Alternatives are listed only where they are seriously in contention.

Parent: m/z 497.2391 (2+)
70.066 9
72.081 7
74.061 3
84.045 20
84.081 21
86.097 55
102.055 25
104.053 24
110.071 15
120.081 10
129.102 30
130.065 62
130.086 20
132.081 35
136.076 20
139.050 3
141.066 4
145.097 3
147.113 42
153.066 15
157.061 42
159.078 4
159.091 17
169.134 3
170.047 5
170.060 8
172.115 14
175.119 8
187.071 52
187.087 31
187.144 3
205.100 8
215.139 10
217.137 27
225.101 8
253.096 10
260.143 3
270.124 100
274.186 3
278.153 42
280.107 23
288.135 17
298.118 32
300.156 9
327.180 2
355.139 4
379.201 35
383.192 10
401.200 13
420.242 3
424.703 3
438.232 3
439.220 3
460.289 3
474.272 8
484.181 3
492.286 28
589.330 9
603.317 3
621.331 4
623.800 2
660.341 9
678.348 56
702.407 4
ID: EWGELTMK
Confidence: 99%
Chemical formula: C44H68N10O14S | Monoisotopic mass: 992.4637 Da | Precursor mass error: -0.1 ppm | Intensity explained: 47% | Cleavages seen: 6 of 7 | Neutral mass: 992.464 Da | Residues the ladder does not order: E1-W2
Ion assignments:
147.113 y1+
278.153 y2+
379.201 y3+
492.286 y4+
621.331 y5+
678.348 y6+
129.102 y1-H2O+
130.086 y1-NH3+
260.143 y2-H2O+
474.272 y4-H2O+
603.317 y5-H2O+
660.341 y6-H2O+
298.118 b2-H2O+
355.139 b3-H2O+
484.181 b4-H2O+
102.055 a1+
288.135 a2+
300.156 int(GEL)
401.200 int(GELT)
74.061 imm T
84.045 imm E-H2O
84.081 imm K-NH3
86.097 imm L/I
104.053 imm M
159.091 imm W

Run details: Protease for the digest: trypsin. Mass spectrometer: Q Exactive.